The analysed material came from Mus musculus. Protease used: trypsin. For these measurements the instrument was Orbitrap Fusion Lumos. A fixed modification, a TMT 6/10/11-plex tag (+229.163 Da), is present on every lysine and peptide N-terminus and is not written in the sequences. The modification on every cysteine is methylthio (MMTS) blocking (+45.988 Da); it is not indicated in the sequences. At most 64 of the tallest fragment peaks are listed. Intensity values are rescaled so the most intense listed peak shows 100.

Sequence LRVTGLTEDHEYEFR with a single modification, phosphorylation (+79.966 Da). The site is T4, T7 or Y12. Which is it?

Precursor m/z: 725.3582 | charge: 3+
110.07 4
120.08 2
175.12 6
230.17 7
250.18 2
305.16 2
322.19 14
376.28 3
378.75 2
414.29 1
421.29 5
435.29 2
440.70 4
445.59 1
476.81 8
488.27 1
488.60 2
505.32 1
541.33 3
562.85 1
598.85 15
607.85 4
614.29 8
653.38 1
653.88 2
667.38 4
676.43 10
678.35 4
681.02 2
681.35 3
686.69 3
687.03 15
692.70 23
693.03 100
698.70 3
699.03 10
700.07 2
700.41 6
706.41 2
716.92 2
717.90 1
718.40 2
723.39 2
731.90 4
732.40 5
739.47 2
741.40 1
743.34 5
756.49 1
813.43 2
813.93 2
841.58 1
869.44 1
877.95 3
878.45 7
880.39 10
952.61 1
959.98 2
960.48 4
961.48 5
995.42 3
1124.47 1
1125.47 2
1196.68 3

b5²⁺ at 378.75, b6²⁺ at 435.29 and b5 at 756.49 can be explained by T7 but not by T4. On the basis of y4 at 614.29, y5 at 743.34 and y6 at 880.39, the site that fits is T7, not Y12. With the modification at T7, the peptide reads LRVTGLT[+79.9663]EDHEYEFR.

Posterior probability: 99%
Assigned peaks: 692.70 (prec-H3PO4³⁺), 598.85 (b9-H3PO4²⁺), 322.19 (y2), 880.39 (y6), 476.81 (b7-H3PO4²⁺), 614.29 (y4), 230.17 (whole tag), 878.45 (b13-H3PO4²⁺ isotope), 175.12 (y1), 732.40 (b11-H3PO4²⁺ isotope), 743.34 (y5), 110.07 (immonium H), 667.38 (b10-H3PO4²⁺), 731.90 (b11-H3PO4²⁺), 440.70 (y6²⁺), 995.42 (y7), 877.95 (b13-H3PO4²⁺), 541.33 (b8-H3PO4²⁺), 1196.68 (b9-H3PO4), 813.93 (b12-H3PO4²⁺ isotope), 739.47 (b5-NH3), 250.18 (b2²⁺), 305.16 (y2-NH3), 813.43 (b12-H3PO4²⁺), 378.75 (b5²⁺), 120.08 (immonium F), 435.29 (b6²⁺), 952.61 (b7-H3PO4), 756.49 (b5), 1124.47 (y8)